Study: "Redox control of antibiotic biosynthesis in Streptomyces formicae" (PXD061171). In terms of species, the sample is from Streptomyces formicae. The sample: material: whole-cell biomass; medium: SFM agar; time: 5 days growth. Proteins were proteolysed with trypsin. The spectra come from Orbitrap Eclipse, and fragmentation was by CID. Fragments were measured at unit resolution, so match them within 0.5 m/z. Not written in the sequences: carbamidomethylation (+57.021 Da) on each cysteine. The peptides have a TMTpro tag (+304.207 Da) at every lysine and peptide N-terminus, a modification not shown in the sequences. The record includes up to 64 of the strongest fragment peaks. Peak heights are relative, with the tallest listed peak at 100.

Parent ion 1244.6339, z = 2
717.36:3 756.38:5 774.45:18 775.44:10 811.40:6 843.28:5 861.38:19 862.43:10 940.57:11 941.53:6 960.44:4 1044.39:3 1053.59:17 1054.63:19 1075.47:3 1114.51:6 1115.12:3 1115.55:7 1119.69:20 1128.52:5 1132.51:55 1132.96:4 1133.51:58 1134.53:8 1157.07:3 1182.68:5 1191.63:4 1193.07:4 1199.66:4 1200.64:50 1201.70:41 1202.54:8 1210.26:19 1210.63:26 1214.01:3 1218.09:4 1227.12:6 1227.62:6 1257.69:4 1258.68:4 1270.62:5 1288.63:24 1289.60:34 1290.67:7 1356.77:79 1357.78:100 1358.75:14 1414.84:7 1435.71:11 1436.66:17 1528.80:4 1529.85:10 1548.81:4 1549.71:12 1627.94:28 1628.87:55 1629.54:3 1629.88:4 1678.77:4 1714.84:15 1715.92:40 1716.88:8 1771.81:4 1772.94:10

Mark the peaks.
717.36 y8 | 756.38 y9-H2O | 774.45 y9 | 775.44 y9 isotope | 811.40 b4 | 861.38 y10 | 862.43 y10 isotope | 940.57 b5 | 941.53 b5 isotope | 960.44 y11 | 1053.59 b6 | 1075.47 y12 | 1114.51 y13-H2O | 1132.51 y13 | 1182.68 b7-H2O | 1200.64 b7 | 1201.70 b7 isotope | 1257.69 b8 | 1258.68 b8 isotope | 1270.62 y15-H2O | 1288.63 y15 | 1356.77 b9 | 1435.71 y16 | 1528.80 b11 | 1548.81 y17 | 1627.94 b12 | 1714.84 b13 | 1771.81 b14 | 1772.94 y19-H2O

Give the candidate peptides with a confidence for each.
ETYLELFGVGDVSGPDGTLGSA (prob. 90%)